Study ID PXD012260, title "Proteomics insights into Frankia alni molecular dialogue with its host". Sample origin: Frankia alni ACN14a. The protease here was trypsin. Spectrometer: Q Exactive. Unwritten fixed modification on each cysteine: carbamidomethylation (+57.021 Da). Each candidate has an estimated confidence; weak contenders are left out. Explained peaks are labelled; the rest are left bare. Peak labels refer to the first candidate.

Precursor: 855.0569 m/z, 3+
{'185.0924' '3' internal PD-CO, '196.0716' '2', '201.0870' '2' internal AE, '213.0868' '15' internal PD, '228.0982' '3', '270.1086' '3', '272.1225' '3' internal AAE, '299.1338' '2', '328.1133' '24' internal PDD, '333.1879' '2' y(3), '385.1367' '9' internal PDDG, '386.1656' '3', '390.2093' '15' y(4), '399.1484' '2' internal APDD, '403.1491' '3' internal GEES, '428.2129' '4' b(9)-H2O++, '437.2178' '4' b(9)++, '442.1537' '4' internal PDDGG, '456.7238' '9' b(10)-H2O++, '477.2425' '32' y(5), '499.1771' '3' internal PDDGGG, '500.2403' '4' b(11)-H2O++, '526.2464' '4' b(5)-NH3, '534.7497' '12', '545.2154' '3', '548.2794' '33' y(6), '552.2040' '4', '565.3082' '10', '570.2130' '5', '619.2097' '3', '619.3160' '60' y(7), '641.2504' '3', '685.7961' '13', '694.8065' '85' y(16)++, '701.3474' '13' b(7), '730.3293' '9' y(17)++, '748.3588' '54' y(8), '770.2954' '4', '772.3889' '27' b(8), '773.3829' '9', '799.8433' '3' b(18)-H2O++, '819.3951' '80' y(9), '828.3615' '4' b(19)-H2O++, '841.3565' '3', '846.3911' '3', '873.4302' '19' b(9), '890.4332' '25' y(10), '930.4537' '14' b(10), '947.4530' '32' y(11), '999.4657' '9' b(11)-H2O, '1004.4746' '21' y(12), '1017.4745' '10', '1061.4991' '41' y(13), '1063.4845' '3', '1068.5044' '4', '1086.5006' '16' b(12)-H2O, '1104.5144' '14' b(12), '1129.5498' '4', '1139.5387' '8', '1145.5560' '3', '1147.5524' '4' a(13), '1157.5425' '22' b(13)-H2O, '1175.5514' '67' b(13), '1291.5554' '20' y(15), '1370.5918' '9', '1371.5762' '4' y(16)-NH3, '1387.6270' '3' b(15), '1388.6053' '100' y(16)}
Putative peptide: KVGEESAATGSSAPDDGGGAAEAASGGTR
Conf.: very high
PTMs: none; Elemental formula: C100H163N33O46; Calculated monoisotopic mass: 2562.1430 Da; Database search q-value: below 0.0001; Organism: Frankia alni; Precursor neutral mass: 2562.149 Da; Residues the ladder does not order: K1-A7, G27-R29